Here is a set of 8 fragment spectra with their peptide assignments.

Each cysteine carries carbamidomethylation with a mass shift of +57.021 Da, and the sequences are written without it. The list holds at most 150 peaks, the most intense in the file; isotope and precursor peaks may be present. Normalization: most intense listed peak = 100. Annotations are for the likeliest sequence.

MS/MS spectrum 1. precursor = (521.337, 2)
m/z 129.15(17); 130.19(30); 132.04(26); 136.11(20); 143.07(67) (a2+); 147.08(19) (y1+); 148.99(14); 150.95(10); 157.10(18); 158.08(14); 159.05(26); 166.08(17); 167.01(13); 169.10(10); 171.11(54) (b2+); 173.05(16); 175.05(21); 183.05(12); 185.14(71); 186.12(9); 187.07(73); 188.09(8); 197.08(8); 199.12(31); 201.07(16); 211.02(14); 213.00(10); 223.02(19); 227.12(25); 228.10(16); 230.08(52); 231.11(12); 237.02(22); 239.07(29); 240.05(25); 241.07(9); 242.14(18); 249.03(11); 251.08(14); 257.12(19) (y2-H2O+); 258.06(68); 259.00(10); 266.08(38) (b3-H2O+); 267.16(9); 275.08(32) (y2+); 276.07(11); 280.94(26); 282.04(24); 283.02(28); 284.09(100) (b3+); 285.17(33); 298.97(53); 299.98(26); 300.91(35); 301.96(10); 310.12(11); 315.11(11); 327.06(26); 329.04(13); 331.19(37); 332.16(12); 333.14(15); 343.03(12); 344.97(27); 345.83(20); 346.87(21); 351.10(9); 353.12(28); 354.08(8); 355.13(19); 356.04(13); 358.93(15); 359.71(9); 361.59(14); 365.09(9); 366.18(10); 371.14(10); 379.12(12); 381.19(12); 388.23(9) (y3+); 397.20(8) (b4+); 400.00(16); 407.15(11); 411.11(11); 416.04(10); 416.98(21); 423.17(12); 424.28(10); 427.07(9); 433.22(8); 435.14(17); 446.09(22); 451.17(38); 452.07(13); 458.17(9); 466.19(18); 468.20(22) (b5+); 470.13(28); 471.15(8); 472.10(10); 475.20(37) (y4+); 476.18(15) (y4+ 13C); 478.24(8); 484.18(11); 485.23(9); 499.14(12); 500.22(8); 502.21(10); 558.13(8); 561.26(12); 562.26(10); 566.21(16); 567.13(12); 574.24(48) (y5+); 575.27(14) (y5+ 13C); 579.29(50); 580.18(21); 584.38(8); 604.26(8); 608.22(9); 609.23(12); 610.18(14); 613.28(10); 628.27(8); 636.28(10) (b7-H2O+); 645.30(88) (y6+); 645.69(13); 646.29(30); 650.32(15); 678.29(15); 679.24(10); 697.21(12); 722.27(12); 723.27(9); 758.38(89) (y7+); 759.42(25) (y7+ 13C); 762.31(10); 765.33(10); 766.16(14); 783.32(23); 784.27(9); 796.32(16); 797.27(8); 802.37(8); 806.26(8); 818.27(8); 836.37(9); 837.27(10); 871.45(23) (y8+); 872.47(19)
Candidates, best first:
1. GIILAVSIQK [99%]
PTMs: none; Calculated monoisotopic mass: 1040.6594 Da; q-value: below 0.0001

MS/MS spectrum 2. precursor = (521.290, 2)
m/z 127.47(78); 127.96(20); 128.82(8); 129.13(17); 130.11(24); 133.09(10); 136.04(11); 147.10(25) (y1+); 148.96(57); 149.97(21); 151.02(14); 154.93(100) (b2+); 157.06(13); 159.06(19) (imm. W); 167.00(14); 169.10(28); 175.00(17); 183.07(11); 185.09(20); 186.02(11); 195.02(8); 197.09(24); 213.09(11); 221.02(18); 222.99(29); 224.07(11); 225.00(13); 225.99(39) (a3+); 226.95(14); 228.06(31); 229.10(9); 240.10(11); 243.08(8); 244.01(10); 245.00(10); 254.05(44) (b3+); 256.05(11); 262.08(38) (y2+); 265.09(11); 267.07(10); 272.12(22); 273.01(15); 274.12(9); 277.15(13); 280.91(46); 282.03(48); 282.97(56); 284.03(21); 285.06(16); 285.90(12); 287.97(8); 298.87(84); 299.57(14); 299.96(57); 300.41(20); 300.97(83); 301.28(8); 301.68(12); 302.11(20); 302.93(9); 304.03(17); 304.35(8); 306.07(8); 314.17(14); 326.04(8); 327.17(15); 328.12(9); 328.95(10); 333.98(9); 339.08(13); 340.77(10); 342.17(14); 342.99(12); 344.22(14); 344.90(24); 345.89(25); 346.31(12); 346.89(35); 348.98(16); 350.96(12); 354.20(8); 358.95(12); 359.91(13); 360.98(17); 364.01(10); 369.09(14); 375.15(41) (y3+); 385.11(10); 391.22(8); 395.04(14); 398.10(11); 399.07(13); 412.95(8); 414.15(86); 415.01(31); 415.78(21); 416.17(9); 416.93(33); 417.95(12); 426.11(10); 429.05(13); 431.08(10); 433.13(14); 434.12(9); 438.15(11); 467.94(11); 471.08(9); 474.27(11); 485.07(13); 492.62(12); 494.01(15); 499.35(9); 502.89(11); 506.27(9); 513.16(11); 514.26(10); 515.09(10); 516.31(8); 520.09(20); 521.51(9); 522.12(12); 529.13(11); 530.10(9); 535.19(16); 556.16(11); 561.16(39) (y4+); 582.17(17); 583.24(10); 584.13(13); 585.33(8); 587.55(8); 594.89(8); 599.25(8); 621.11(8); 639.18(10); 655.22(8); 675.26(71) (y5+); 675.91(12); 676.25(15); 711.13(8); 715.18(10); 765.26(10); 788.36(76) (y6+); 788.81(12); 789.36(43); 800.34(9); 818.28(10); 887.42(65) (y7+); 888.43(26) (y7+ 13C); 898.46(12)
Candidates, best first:
1. GPVLNWIDK [99%]
PTMs: none; Calculated monoisotopic mass: 1040.5655 Da; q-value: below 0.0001

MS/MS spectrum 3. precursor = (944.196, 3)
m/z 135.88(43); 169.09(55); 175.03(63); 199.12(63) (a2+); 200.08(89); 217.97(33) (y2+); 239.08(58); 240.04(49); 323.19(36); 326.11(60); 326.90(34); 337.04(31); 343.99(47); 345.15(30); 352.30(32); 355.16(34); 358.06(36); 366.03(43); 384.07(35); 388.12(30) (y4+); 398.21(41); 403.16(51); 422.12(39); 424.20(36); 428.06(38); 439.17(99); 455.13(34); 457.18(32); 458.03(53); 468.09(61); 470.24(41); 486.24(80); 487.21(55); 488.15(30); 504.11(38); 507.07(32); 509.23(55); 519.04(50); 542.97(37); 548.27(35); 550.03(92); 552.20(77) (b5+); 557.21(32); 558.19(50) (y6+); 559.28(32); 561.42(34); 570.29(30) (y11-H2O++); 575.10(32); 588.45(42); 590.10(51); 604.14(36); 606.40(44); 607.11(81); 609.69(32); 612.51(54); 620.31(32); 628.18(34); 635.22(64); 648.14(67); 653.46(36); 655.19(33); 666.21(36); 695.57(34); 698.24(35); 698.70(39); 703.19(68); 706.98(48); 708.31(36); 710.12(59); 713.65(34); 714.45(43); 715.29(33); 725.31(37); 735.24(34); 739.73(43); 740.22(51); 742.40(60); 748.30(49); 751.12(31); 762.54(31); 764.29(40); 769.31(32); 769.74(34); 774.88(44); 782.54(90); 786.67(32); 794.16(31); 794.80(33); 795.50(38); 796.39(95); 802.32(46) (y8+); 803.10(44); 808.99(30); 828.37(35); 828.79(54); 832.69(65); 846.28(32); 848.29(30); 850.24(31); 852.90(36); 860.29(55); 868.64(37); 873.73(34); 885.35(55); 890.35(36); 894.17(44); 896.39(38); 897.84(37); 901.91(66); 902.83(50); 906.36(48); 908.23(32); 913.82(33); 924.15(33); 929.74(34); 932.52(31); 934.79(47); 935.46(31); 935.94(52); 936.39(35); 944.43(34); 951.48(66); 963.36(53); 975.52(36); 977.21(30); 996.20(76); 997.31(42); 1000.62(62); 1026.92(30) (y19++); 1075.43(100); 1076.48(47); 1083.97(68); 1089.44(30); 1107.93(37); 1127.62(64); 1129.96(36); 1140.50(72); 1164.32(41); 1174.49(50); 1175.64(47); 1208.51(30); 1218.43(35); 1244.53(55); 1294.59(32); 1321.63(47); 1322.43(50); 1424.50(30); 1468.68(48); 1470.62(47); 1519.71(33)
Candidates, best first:
1. IIPVELLQMLGSHNQQNLLMAVAVAK [90%]
PTMs: none; Calculated monoisotopic mass: 2829.5609 Da; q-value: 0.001

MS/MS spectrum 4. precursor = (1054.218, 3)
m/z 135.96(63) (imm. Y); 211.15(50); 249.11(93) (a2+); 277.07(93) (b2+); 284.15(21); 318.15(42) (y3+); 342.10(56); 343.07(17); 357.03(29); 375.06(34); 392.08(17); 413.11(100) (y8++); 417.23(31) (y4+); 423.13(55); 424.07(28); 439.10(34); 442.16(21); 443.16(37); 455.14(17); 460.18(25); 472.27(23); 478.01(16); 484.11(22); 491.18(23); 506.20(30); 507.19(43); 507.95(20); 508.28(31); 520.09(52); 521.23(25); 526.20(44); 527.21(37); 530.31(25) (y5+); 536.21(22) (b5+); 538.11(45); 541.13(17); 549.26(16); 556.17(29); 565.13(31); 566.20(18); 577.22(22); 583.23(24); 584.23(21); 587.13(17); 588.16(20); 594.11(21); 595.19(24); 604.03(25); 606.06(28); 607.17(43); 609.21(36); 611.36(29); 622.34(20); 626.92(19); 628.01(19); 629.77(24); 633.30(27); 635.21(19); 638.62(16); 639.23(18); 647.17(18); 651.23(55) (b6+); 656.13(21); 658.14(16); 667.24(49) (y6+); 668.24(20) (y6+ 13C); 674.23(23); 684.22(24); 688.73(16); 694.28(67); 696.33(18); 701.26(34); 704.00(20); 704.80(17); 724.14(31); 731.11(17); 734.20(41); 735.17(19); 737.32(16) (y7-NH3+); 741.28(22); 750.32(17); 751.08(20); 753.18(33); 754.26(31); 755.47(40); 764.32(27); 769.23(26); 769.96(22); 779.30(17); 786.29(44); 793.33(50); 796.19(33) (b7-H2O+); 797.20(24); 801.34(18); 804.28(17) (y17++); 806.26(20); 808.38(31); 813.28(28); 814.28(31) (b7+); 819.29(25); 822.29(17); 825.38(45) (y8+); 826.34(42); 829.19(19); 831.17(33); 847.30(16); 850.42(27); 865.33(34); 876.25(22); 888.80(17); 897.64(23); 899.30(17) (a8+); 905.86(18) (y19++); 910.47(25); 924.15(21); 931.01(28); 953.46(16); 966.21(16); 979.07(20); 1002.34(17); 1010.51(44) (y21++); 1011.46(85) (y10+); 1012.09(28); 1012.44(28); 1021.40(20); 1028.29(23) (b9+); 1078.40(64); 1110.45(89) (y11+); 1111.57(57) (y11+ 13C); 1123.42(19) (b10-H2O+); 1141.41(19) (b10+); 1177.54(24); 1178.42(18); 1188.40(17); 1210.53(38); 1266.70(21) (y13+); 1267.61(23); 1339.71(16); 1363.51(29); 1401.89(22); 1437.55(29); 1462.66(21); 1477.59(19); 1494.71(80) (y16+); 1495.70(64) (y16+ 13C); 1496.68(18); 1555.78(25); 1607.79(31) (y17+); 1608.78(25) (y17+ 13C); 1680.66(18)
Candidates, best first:
1. IYSGDDYLTLPLMAIGGNGVVSVASHLVGNK [99%]
PTMs: none; Calculated monoisotopic mass: 3159.6274 Da; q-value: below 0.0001

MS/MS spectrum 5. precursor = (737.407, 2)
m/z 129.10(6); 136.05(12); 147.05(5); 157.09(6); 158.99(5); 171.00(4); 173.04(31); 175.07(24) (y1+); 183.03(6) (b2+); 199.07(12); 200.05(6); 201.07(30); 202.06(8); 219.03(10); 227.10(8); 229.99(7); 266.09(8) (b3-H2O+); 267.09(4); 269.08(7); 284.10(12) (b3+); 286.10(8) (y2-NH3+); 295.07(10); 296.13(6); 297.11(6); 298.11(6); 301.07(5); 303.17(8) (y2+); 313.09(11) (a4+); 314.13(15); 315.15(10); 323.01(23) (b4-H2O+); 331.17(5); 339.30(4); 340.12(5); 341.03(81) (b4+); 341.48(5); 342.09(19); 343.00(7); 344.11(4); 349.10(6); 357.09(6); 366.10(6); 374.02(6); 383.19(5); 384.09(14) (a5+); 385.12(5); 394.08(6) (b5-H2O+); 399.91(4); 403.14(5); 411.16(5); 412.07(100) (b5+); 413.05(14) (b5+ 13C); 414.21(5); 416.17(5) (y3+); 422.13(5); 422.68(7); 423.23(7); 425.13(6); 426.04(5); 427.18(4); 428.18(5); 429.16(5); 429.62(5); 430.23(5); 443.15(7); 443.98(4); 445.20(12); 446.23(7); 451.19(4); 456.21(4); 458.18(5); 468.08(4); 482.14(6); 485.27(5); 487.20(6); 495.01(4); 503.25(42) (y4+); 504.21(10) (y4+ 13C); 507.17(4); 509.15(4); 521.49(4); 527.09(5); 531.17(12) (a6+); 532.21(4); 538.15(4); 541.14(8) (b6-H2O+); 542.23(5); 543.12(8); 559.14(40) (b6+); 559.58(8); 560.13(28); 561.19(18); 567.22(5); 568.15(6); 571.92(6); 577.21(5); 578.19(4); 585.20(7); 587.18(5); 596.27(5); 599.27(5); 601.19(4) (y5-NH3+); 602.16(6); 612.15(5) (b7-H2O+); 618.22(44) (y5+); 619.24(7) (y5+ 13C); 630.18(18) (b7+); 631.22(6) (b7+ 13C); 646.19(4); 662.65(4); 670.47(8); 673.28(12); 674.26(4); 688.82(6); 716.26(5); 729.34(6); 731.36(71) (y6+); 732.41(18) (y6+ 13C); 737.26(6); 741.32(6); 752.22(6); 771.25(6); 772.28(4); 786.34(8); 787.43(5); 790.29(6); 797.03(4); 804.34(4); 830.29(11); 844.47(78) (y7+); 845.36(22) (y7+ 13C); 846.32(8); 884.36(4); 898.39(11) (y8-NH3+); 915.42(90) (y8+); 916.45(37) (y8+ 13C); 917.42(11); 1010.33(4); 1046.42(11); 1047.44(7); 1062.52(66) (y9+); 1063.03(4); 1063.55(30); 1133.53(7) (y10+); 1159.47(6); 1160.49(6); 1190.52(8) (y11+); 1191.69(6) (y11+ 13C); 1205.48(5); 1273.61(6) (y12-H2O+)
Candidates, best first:
1. (-17.03)-QATGAFALIDSLKR [99%]
PTMs: cyclisation to pyroglutamate on the N-terminus; Calculated monoisotopic mass: 1472.7987 Da; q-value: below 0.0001

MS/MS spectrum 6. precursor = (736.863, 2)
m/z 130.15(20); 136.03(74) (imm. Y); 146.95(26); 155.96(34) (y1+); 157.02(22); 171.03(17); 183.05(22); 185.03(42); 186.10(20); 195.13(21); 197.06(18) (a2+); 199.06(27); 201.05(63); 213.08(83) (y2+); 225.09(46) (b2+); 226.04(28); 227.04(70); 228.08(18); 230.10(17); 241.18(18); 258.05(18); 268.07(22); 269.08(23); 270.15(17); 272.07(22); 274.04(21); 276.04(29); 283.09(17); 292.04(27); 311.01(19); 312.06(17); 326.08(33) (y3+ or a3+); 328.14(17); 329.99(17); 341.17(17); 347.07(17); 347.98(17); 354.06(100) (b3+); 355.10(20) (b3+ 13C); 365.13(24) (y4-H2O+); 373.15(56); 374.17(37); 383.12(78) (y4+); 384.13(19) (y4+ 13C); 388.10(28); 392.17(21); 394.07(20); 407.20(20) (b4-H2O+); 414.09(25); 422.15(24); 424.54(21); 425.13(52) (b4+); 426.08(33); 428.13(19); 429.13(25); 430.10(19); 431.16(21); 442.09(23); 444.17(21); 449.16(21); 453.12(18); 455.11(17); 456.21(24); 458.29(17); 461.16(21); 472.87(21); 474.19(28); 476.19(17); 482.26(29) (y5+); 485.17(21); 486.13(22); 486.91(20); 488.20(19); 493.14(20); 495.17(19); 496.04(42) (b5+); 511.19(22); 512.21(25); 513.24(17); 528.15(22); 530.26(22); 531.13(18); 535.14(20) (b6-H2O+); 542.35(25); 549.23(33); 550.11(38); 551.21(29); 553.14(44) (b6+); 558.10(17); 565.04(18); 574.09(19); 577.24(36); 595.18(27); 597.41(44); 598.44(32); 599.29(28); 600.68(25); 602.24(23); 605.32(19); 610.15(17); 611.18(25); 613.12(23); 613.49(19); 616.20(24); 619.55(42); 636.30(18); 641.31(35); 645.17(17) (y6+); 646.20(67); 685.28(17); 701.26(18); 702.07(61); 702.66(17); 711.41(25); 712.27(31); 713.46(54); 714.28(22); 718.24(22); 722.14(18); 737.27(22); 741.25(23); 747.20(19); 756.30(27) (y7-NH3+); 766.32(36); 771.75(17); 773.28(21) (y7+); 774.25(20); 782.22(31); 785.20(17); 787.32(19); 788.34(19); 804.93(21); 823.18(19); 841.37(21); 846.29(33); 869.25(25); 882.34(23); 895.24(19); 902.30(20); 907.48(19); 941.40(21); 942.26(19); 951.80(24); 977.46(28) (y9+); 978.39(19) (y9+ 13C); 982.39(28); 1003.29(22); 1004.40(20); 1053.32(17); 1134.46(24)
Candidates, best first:
1. (-17.03)-QLEAAGFQYVGIGH [99%]
PTMs: cyclisation to pyroglutamate on the N-terminus; Calculated monoisotopic mass: 1471.7096 Da; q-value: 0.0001

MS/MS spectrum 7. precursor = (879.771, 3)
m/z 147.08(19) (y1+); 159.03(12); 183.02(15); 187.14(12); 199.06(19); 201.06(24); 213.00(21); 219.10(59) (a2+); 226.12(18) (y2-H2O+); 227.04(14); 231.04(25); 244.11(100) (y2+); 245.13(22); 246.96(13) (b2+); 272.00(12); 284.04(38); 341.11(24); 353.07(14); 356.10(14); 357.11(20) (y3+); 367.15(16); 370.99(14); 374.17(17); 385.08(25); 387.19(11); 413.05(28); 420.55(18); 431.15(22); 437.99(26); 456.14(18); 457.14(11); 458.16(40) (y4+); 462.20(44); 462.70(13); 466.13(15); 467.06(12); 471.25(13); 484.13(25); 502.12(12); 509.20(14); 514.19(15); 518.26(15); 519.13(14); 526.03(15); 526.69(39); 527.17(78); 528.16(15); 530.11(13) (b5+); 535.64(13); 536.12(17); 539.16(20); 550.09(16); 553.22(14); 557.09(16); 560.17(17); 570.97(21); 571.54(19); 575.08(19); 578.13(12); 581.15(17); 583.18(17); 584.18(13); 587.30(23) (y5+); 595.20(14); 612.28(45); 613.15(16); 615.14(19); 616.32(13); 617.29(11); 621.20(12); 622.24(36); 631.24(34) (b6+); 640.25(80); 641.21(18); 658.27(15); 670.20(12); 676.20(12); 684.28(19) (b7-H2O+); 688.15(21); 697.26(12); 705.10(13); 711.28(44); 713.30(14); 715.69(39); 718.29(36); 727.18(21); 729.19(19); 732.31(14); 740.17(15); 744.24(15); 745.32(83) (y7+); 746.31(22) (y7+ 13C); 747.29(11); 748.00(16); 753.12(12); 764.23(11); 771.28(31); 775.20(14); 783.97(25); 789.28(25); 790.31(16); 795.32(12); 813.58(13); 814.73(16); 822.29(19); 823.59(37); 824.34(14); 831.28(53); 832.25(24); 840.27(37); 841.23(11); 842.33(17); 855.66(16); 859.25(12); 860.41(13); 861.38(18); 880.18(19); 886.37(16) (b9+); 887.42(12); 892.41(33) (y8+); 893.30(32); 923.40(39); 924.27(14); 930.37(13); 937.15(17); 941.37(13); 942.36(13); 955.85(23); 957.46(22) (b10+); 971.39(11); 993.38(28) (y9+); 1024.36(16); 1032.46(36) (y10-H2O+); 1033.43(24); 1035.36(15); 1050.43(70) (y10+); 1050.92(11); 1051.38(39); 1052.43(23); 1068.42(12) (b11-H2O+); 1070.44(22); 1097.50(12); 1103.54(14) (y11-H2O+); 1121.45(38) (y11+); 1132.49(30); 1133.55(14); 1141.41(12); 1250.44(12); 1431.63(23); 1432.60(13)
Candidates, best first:
1. FVPEGTAALAETEAEAGTFGTETLPK [99%]
PTMs: none; Calculated monoisotopic mass: 2636.2857 Da; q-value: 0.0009

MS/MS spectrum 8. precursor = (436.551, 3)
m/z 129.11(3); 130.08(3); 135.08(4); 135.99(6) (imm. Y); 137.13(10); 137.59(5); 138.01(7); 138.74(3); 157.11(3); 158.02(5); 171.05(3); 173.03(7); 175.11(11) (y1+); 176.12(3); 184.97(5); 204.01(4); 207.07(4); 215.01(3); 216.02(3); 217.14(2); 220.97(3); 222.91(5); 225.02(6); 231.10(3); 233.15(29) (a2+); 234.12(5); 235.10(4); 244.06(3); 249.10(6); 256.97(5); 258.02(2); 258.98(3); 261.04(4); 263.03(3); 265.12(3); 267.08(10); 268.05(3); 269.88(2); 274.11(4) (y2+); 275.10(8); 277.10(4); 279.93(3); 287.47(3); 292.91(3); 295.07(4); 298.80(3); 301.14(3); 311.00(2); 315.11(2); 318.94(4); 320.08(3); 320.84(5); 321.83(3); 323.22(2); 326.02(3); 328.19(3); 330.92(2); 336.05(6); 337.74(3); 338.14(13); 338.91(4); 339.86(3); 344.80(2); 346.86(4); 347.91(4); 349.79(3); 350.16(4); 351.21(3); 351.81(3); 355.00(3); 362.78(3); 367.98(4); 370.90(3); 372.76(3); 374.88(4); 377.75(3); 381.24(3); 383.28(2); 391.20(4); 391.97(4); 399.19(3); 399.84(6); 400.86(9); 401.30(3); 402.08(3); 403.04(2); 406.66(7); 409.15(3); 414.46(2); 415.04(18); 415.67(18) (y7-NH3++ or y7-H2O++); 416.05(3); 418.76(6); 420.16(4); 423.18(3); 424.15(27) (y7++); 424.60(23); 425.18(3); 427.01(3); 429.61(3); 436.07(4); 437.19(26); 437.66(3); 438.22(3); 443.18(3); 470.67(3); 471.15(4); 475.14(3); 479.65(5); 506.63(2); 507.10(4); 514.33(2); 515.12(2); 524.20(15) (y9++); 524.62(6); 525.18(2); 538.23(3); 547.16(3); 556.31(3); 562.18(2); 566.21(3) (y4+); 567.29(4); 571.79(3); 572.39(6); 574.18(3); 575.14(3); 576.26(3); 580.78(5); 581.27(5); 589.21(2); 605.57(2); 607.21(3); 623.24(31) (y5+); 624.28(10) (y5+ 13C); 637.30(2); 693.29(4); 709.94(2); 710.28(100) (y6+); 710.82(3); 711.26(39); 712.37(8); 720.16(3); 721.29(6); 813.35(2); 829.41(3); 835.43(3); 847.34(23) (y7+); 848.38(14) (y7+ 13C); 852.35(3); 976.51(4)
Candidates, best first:
1. FLAEHSGEYVR [99%]
PTMs: none; Calculated monoisotopic mass: 1306.6306 Da; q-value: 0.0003

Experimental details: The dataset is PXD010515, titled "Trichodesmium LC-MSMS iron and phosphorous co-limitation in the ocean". Sample organism: Trichodesmium erythraeum IMS101. Experimental condition: strain: IMS101. The digesting enzyme was trypsin. MS instrument: Orbitrap Fusion. Low-resolution MS/MS; allow 0.5 m/z on fragment masses.